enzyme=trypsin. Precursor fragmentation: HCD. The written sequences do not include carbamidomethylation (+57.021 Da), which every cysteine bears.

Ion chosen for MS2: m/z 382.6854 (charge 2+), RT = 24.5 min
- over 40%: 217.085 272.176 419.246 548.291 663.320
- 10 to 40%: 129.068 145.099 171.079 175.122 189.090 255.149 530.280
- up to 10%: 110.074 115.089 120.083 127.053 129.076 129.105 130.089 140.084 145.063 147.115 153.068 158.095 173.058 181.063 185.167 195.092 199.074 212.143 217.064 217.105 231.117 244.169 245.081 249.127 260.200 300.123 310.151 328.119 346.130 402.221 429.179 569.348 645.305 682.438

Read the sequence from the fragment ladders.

A precursor at m/z 382.6854 with charge 2+ means a neutral mass of 763.356 Da.

y fragments, read from the C-terminus, starting with one water and one proton (19.018):
y1 175.122: +156.104 = R
y2 272.176: +97.054 = P
y3 419.246: +147.070 = F
y4 548.291: +129.045 = E
y5 663.320: +115.029 = D
Spacing between the final y ion and MH+: 101.04 = T

From a start of one proton (1.007), the b ions read from the N-terminal end:
b2 217.085: +216.078 = tentatively D + T, or E + S, order unknown
b3 346.130: +129.045 = E
Whole peptide (MH+, less water) minus the last b ion: 400.22 = residues left unassigned

With a calculated mass of 763.350 Da, TDEFPR is the matched peptide.

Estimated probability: 99%
Identified fragments:
mz,ion
548.291,y_4+
663.320,y_5+
419.246,y_3+
217.085,b_2+
272.176,y_2+
255.149,y_2-NH3+
189.090,a_2+
175.122,y_1+
530.280,y_4-H2O+
245.081,int. DE
120.083,immonium F
199.074,b_2-H2O+
645.305,y_5-H2O+
328.119,b_3-H2O+
346.130,b_3+
402.221,y_3-NH3+
158.095,y_1-NH3+